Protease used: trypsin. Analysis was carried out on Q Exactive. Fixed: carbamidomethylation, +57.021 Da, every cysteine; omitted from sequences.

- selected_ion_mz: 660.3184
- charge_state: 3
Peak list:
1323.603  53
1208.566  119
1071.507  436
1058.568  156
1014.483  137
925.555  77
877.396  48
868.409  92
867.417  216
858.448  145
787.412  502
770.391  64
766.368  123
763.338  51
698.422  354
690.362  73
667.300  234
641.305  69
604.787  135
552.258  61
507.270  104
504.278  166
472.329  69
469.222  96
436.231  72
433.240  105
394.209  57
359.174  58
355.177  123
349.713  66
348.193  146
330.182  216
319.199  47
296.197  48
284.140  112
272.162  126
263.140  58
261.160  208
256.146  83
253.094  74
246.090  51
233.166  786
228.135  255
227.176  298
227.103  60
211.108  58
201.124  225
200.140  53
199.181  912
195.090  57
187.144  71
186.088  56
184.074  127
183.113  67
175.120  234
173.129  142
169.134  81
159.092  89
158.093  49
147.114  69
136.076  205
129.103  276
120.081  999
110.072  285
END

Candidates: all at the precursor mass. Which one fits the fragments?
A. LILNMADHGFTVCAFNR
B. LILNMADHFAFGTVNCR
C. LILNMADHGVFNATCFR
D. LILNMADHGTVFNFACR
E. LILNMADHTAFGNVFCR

LILNMADHGFTVCAFNR (A).

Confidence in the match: 90%
Peak identities: imm F (120.081) | a2 (199.181) | y9 (1071.507) | b2 (227.176) | imm H (110.072) | int(LN) (228.135) | y1 (175.120) | y5 (667.300) | int(TV) (201.124) | int(FTV-H2O) (330.182) | y7 (867.417) | int(FTV) (348.193) | int(TV-CO) (173.129) | y8 (1014.483) | y10 2+ (604.787) | y6 (766.368) | y10 (1208.566) | y4 (507.270) | int(DH) (253.094) | y3 (436.231) | int(TV-H2O) (183.113) | int(LNM) (359.174) | int(HG) (195.090) | y11 (1323.603) | int(LN-CO) (200.140) | y13 2+ (763.338) | int(NM) (246.090) | y1-NH3 (158.093)